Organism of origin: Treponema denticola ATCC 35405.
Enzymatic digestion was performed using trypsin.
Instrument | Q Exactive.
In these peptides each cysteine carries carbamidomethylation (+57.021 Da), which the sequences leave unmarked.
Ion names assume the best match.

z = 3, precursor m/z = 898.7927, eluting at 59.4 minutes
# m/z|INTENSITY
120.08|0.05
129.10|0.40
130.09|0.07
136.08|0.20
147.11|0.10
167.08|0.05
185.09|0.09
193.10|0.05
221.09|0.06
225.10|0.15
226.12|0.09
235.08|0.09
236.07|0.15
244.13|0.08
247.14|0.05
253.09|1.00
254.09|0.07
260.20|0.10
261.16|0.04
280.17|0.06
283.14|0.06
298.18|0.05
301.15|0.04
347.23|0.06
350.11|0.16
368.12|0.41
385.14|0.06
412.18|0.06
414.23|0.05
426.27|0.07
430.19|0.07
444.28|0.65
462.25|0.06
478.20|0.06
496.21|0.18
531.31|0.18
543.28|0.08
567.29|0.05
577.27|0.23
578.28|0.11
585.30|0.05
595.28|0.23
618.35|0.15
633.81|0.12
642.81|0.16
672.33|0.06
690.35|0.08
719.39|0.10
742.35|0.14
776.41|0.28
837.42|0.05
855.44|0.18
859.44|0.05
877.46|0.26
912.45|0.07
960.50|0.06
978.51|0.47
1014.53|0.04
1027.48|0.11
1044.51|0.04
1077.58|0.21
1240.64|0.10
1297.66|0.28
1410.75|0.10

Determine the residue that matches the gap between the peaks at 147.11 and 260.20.
Measured gap 113.09 versus residue mass 113.08: a match to leucine or isoleucine (L/I).

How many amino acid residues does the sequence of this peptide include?
Its length is 25 residues.

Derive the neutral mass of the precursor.
A neutral mass of 2693.356 Da follows from (m/z − 1.00728) × 3.

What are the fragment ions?
- y1, 147.11
- y2, 260.20
- y3, 347.23
- y4, 444.28
- y5, 531.31
- y6, 618.35
- y7, 719.39
- y8, 776.41
- y9, 877.46
- y10, 978.51
- y11, 1077.58
- y12, 1240.64
- y13, 1297.66
- y14, 1410.75
- b2, 253.09
- b3, 368.12
- b4, 496.21
- b5, 595.28
- b6, 742.35
- b7, 855.44
- b8, 912.45
- b9, 1027.48
- b11²⁺, 642.81
- y1-H2O, 129.10
- y1-NH3, 130.09
- y4-H2O, 426.27
- y9-H2O, 859.44
- y10-H2O, 960.50
- b2-H2O, 235.08
- b3-H2O, 350.11
- b4-H2O, 478.20
- b5-H2O, 577.27
- b7-H2O, 837.42
- b11-H2O²⁺, 633.81
- b12-H2O²⁺, 690.35
- a2, 225.10
- a5, 567.29
- internal SP-H2O, 167.08
- internal SP, 185.09
- internal GY-CO, 193.10
- internal GY, 221.09
- internal DK, 244.13
- internal VF, 247.14
- internal FL, 261.16
- internal PSL-H2O, 280.17
- internal PSL, 298.18
- internal GDK, 301.15
- internal LGDK, 414.23
- internal GDKE, 430.19
- F immonium, 120.08
- Y immonium, 136.08

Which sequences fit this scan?
DHDKVFLGDKEIGYVTTGTSSPSLK (prob. 99%)